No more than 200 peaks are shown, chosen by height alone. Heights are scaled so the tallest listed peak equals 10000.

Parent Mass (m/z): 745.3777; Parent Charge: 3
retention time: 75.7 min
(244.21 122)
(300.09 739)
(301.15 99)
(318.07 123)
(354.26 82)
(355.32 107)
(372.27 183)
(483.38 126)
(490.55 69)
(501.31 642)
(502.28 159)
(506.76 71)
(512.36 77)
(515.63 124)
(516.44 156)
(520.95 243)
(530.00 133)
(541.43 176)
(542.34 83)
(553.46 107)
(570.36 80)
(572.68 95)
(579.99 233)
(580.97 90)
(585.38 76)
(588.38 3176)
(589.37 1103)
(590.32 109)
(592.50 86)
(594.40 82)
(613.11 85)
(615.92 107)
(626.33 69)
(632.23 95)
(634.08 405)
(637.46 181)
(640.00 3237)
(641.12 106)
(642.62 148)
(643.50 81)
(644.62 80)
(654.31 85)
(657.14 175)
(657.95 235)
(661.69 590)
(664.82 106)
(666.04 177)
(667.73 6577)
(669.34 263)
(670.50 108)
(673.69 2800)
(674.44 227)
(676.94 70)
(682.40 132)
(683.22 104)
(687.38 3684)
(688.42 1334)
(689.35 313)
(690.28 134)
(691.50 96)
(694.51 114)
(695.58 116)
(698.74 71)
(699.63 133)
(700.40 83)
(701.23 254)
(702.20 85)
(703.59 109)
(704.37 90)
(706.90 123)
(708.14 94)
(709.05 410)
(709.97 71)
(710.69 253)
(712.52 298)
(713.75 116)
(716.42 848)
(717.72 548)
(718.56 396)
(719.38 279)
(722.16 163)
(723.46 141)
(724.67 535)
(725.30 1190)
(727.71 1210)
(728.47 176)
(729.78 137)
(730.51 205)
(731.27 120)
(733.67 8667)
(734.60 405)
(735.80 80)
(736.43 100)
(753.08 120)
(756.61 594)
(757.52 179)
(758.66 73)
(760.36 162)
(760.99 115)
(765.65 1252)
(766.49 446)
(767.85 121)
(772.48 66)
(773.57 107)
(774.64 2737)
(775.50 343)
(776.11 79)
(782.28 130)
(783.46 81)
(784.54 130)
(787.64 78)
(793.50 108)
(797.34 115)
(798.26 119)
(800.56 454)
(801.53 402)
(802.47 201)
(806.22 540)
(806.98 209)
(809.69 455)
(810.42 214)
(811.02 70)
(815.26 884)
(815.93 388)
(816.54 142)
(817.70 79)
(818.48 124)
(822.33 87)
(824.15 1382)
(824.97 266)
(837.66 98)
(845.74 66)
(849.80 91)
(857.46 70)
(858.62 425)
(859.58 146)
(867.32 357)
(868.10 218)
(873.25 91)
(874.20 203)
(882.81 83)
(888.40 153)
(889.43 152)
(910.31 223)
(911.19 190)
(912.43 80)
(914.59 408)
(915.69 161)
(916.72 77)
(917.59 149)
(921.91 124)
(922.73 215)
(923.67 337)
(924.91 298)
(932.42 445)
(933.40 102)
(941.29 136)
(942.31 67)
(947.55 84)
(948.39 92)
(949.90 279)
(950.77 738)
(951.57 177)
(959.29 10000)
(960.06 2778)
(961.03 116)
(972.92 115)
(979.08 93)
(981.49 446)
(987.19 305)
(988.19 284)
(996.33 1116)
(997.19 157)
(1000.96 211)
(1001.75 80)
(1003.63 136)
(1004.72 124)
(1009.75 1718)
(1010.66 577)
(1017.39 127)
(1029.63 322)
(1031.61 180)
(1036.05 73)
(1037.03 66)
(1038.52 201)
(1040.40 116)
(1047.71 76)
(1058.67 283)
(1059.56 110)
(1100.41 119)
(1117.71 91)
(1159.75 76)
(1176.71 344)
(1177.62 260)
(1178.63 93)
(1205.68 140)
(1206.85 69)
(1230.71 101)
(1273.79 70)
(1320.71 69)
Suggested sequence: DTTPSDIKTVFDNLVSEQPK 99%
Molecular formula: C97H156N24O36; Calculated mass: 2233.1114 Da; Intensity explained: 42%; Stretches of unproven order: D1-T2, P4-D6, K8-V10, N13-L14, E17-Q18, P19-K20
Ion assignments: 501.31 -> y4, 588.38 -> y5, 589.37 -> y5 isotope, 640.00 -> y17³⁺, 669.34 -> y6-H2O, 670.50 -> y6-H2O isotope, 673.69 -> y18³⁺, 687.38 -> y6, 688.42 -> y6 isotope, 730.51 -> b7, 765.65 -> b14-H2O²⁺, 774.64 -> b14²⁺, 809.69 -> y14²⁺, 824.15 -> b15²⁺, 914.59 -> y8, 915.69 -> y8 isotope, 959.29 -> y17²⁺, 996.33 -> b18²⁺, 1009.75 -> y18²⁺, 1029.63 -> y9, 1058.67 -> b10, 1059.56 -> b10 isotope, 1176.71 -> y10, 1177.62 -> y10 isotope

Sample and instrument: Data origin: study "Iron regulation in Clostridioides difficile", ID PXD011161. The sample originates from Clostridioides difficile 050-P50-2011. Conditions of this sample: material: cells (cytoplasmic proteome); genotype: wild type; treatment: low iron; dose: 0.2 µM iron; time: exponential growth phase; medium: Clostridium difficile minimal medium (CDMM). The proteins were cleaved with trypsin. Instrument: LTQ Orbitrap Elite, CID. Expect fragment mass errors of up to 0.5 m/z.